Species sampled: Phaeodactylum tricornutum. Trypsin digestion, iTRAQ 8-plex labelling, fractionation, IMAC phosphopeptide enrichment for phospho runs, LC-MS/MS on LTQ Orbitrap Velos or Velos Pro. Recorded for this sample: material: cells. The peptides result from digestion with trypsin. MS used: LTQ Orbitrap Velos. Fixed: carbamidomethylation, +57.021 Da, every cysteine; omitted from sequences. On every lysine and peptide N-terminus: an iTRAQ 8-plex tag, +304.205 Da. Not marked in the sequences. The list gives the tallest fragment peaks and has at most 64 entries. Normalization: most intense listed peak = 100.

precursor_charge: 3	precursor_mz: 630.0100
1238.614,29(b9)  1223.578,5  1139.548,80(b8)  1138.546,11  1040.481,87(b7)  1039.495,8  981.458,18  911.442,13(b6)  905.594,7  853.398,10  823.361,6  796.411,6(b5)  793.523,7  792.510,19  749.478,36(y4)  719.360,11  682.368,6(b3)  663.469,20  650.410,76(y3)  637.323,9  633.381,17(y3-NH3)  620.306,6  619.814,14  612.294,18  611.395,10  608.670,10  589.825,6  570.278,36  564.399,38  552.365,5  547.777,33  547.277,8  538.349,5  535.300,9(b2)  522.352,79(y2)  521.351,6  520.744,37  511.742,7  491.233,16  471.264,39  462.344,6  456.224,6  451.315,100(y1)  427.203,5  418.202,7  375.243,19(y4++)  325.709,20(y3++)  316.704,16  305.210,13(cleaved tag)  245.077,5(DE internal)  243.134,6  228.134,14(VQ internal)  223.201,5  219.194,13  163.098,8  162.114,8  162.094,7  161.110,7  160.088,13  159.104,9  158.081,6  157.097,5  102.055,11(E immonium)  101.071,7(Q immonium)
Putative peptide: TQ(+0.98)FGGDEVVQAK
Estimated probability: 98%
Formula: C69[13C]14H134N20[15N]2O27; Intensity explained: 53%; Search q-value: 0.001; Taxon: Phaeodactylum tricornutum